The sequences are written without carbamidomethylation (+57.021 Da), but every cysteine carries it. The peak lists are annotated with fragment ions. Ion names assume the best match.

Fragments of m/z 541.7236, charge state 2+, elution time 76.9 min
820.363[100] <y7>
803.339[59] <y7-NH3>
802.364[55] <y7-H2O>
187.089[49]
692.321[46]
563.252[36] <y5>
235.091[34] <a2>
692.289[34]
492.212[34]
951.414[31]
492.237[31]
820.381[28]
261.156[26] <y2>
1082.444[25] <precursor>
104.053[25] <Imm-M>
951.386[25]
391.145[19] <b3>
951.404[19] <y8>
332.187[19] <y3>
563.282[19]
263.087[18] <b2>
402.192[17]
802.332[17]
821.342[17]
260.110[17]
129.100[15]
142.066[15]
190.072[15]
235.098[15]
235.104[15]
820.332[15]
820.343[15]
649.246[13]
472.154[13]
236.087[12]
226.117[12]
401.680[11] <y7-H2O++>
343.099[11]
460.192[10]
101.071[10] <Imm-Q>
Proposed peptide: MMQEACANK
Posterior probability: 0.99
Bond coverage: 6 of 8 | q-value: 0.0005 | Precursor neutral mass: 1081.433 Da | Residues whose order the peaks leave open: A5-C6, N8-K9

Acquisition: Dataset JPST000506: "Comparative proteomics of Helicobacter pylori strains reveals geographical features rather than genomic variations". Recorded for this sample: organism: Helicobacter pylori. The proteins had been digested by trypsin.